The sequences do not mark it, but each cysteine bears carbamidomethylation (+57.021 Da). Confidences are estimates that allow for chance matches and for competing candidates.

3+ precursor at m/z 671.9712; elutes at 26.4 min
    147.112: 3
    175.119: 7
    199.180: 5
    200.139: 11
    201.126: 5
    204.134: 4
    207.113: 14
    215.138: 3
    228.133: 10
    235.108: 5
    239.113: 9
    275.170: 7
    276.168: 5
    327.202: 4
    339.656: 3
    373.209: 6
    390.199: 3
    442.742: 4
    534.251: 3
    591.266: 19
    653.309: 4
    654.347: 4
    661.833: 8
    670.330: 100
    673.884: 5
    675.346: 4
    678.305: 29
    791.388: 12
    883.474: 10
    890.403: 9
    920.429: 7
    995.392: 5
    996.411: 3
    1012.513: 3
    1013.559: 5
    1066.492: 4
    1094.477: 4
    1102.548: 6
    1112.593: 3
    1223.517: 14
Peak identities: 175.12 y1; 276.17 y2; 534.25 y4; 591.27 y5; 678.31 y6; 339.66 y6^2; 791.39 y7; 920.43 y8; 890.40 y16^2; 235.11 b2; 1094.48 b10; 1223.52 b11; 207.11 a2
Ranking:
1. AYEADRSDSVEISGEETR: high
Modified residues: none | Elemental formula: C81H128N24O36 | Monoisotopic mass: 2012.8923 Da | Cleavages seen: 8 of 17 | Source protein: (wild Malaysian banana) hypothetical protein (GSMUA_340750.1, A0A804K3U3) | Position in protein: 82-99

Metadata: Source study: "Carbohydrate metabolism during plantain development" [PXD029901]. The biological material was derived from Musa AAB Group. Sample details: material: fruit pulp; extract: phenol extraction, ammonium acetate precipitation, tryptic digest. Enzyme: trypsin. The mass spectrometer used for acquisition was Q Exactive.